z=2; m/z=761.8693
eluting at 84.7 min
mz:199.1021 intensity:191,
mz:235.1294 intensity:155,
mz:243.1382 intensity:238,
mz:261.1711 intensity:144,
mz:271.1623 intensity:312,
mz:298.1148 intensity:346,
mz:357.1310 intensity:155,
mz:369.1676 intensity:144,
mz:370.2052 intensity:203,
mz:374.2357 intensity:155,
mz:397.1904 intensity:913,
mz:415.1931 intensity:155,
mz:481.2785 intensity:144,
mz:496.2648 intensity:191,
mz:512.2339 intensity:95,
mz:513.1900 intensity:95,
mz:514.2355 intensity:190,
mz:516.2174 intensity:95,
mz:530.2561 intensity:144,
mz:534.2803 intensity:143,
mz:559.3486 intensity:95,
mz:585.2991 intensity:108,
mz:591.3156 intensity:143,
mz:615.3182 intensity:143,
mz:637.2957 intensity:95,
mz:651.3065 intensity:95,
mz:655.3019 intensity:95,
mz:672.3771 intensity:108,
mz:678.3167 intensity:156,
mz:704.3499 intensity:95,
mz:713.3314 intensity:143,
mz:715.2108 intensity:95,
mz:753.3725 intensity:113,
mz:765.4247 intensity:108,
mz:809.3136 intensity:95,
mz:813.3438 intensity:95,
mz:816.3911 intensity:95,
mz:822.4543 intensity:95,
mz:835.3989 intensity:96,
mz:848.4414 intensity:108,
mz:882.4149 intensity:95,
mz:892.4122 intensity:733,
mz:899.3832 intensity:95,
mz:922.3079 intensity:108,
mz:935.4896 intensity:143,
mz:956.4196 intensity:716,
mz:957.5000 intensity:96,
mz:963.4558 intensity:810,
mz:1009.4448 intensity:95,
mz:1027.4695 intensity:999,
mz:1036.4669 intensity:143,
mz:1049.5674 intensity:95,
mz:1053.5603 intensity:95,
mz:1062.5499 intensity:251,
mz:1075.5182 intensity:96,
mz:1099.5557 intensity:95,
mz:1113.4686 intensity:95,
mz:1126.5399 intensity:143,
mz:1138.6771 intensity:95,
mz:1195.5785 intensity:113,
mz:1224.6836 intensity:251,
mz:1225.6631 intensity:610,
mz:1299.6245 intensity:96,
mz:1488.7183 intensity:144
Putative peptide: [Gln->pyro-Glu]-QWVVAGADDM[Oxidation]YIR [firm, 99%]
Formula: C68H99N17O21S
Calculated mass: 1521.6922 Da
Mass error: +20.9 ppm
Measured neutral mass: 1521.724 Da
Peak labels: 298.1148 [b2] | 397.1904 [b3] | 496.2648 [b4] | 514.2355 [y9 2+] | 678.3167 [b7-NH3] | 713.3314 [y5] | 835.3989 [y7-CH4SO] | 899.3832 [y7] | 956.4196 [y8] | 963.4558 [y9-CH4SO] | 1009.4448 [y9-H2O] | 1027.4695 [y9] | 1126.5399 [y10]

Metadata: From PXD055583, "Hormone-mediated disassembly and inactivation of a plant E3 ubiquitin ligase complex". The specimen is from Arabidopsis thaliana. The enzyme used for digestion was trypsin. These spectra were measured on TripleTOF 5600.